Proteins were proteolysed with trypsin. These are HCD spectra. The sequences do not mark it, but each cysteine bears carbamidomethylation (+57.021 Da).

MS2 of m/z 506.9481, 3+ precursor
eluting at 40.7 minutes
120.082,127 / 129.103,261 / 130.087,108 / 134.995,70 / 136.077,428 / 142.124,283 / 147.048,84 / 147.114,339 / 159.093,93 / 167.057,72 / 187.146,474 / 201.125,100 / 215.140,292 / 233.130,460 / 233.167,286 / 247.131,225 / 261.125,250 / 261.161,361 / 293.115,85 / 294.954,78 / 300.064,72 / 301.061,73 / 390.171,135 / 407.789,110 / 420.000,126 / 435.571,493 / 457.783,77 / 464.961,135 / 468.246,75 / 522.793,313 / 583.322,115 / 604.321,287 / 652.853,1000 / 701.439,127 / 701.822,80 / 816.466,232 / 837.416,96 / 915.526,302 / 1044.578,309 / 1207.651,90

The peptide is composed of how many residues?
A total of 12 residues.

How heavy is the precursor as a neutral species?
1517.822 Da, obtained as 3 × (m/z − 1.00728).

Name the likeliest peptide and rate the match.
LTPYEVDELRRK, fairly confident

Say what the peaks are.
y(1) = 147.11, y(5) = 701.44, y(6) = 816.47, y(7) = 915.53, y(8) = 1044.58, y(8)^2 = 522.79, y(9) = 1207.65, y(9)^2 = 604.32, y(10)^2 = 652.85, y(10)^3 = 435.57, b(2) = 215.14, y(1)-H2O = 129.10, y(1)-NH3 = 130.09, a(2) = 187.15, int(PY-CO) = 233.13, int(PY) = 261.13, int(YE) = 293.12, imm. Y = 136.08